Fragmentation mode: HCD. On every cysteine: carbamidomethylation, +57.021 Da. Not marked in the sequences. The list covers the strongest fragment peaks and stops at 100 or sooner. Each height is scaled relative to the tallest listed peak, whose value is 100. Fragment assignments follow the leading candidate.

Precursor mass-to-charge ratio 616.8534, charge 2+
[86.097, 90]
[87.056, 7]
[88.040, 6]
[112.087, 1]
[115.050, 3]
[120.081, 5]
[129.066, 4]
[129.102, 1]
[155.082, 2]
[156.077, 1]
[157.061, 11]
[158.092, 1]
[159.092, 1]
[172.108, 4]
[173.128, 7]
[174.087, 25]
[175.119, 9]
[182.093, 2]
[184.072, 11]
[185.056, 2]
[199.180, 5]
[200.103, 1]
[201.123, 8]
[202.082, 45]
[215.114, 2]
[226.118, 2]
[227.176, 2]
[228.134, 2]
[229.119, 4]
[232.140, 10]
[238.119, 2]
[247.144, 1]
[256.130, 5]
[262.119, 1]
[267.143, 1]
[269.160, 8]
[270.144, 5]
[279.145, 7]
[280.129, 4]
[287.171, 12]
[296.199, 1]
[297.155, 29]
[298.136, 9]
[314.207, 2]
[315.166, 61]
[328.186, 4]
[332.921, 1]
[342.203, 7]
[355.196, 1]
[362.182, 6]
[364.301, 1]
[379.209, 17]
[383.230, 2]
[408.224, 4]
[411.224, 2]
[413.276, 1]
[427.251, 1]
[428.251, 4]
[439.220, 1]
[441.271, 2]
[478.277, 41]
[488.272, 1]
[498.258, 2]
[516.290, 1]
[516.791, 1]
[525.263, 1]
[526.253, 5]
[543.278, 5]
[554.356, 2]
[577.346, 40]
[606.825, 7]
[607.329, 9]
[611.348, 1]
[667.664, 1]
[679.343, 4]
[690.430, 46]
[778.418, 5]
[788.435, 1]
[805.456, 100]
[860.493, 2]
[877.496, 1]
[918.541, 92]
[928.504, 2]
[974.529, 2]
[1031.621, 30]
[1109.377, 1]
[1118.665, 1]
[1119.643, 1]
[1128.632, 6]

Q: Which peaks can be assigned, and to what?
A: 86.10 imm. L/I, 87.06 a1, 88.04 imm. D, 112.09 imm. R-NH3, 120.08 imm. F, 158.09 y1-NH3, 173.13 internal-SL-CO, 174.09 a2, 175.12 y1, 184.07 b2-H2O, 185.06 b2-NH3, 199.18 internal-LL-CO, 201.12 internal-SL, 202.08 b2, 215.11 y2-NH3, 227.18 internal-LL, 229.12 internal-LD, 232.14 y2, 247.14 internal-VF, 287.17 a3, 296.20 internal-SLL-H2O, 297.16 b3-H2O, 298.14 b3-NH3, 314.21 internal-SLL, 315.17 b3, 328.19 internal-DLV, 342.20 internal-LLD, 362.18 y3-NH3, 379.21 y3, 411.22 b4-NH3, 428.25 b4, 441.27 internal-LDLV, 478.28 y4, 525.26 b5-H2O, 526.25 b5-NH3, 543.28 b5, 577.35 y5, 690.43 y6, 788.44 y7-NH3, 805.46 y7, 918.54 y8, 1031.62 y9, 1118.67 y10

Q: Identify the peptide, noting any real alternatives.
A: NSLLDLVVFGR
Confidence: 0.99
Also possible: none

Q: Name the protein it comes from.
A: Succinate dehydrogenase [ubiquinone] flavoprotein subunit, mitochondrial (SDHA, P31040), residues 455 to 465.

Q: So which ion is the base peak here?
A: m/z 805.456 is assigned as y7, that is, the last 7 residues (DLVVFGR), charge 1+.

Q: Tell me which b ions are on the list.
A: b2, b3, b4 and b5.